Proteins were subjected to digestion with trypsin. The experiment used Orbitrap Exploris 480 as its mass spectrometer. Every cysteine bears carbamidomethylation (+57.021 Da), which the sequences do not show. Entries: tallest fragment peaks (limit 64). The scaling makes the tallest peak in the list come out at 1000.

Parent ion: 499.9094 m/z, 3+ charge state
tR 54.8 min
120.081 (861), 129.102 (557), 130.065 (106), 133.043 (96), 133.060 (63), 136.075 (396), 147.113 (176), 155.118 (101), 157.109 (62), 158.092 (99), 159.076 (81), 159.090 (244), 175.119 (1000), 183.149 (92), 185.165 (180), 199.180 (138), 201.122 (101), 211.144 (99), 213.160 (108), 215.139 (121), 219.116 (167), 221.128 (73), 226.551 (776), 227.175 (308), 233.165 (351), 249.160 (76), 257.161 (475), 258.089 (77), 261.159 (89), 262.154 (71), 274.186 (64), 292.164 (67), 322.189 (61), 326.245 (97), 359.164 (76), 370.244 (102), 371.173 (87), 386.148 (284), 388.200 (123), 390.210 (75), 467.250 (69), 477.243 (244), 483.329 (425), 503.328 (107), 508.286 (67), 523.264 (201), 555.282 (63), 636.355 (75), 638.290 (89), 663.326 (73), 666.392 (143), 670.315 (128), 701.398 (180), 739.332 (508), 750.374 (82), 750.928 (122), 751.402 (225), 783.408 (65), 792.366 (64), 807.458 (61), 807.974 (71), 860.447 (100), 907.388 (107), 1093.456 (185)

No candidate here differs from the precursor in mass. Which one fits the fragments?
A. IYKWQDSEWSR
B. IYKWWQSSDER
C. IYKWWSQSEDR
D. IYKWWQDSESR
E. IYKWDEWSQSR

Option: E; peptide: IYKWDEWSQSR. Per candidate, the matched b and y ions number 4 for A, 3 for B, 3 for C, 4 for D and 8 for E.

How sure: 99%
Ions assigned:
mz,ion
136.08,immonium Y
157.11,y1-18
158.09,y1-17
159.09,immonium W
175.12,y1
249.16,a2
262.15,y2
390.21,y3
477.24,y4
663.33,y5
792.37,y6
907.39,y7
1093.46,y8